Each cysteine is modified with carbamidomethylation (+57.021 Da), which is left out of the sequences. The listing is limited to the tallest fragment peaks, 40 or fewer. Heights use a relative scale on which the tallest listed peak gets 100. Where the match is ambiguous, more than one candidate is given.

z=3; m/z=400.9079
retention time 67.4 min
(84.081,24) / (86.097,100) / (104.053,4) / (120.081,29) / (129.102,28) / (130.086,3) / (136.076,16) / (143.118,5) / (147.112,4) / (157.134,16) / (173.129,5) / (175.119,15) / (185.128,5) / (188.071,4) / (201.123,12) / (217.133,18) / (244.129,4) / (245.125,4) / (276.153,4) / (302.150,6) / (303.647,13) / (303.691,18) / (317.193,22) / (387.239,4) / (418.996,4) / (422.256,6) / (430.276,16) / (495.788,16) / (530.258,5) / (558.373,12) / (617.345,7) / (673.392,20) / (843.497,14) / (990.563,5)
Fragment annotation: y1 +R = 175.12, y3 +AA = 317.19, y4 +I = 430.28, y5 +K = 558.37, y6 +D = 673.39, y8 +GI = 843.50, y8 2+ = 422.26, y9 +F = 990.56, y9 2+ = 495.79, internal-IA-CO = 157.13, internal-IA = 185.13, internal-DK = 244.13, internal-PFG = 302.15, internal-PFGID = 530.26, imm K-NH3 = 84.08, imm L/I = 86.10, imm F = 120.08
Likeliest peptide: LPFGIDKIAAR
Estimated confidence: confident, 99%
Next best: nothing close
Modifications: none
Molecular formula: C56H93N15O14
Theoretical neutral mass: 1199.7026 Da
Mass error: -0.6 ppm
Cleavages seen: 7 of 10
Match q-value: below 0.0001
From protein: SPFH domain-containing protein (IGS65_006640, A0AAX1K0Y4)
Taxon: Streptococcus mutans
Precursor neutral mass: 1199.702 Da

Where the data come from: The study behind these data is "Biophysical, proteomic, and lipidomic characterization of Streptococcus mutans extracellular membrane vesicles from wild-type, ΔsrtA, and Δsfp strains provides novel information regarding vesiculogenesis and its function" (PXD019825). The sample was prepared from Streptococcus mutans serotype C. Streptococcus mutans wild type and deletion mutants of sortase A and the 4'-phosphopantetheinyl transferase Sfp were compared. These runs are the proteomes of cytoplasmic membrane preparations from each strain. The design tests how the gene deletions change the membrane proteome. Bligh and Dyer protein extraction, trypsin/Lys-C digestion, nanoLC on C18 with a 260 min gradient, Q Exactive HF Orbitrap, label-free, data-dependent acquisition. Sample details: material: cytoplasmic membrane; medium: Terleckyj defined medium; genotype: wild type. For digestion, trypsin was used. Measured on Q Exactive HF.